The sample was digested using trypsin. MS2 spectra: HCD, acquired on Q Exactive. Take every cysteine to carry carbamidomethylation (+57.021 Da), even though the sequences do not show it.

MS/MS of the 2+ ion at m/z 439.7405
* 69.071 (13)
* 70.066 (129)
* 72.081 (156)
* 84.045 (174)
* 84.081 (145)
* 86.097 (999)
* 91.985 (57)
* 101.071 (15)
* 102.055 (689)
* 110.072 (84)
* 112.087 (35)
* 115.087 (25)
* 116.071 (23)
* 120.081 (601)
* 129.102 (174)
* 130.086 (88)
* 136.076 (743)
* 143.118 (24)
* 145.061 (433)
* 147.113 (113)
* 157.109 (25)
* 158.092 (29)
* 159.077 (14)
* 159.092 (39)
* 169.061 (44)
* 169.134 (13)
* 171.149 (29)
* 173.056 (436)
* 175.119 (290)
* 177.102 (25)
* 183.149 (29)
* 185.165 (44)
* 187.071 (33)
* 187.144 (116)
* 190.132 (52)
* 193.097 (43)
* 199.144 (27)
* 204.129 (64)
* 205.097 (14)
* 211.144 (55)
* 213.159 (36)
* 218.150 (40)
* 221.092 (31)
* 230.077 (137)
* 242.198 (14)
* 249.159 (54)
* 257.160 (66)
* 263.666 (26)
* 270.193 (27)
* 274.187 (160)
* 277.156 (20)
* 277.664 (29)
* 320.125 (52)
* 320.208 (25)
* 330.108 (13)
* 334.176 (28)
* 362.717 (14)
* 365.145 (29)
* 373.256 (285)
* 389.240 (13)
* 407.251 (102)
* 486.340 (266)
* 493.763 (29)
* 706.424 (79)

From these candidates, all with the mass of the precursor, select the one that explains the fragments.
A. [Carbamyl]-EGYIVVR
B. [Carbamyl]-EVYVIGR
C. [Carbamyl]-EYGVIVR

Final answer: A, [Carbamyl]-EGYIVVR.

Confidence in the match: 90%
Peak annotations: {"y1": 175.119, "y2": 274.187, "y3": 373.256, "y4": 486.340, "y6": 706.424, "b1": 173.056, "b2": 230.077, "y1-H2O": 157.109, "y1-NH3": 158.092, "y2-NH3": 257.160, "a1": 145.061, "a3": 365.145, "internal-VV-CO": 171.149, "internal-IV-CO": 185.165, "internal-GY-CO": 193.097, "internal-VV": 199.144, "internal-IV": 213.159, "internal-GY": 221.092, "internal-YI-CO": 249.159, "internal-YI": 277.156, "internal-GYI": 334.176, "immonium V": 72.081, "immonium E-H2O": 84.045, "immonium L/I": 86.097, "immonium E": 102.055, "immonium R-NH3": 112.087, "immonium Y": 136.076}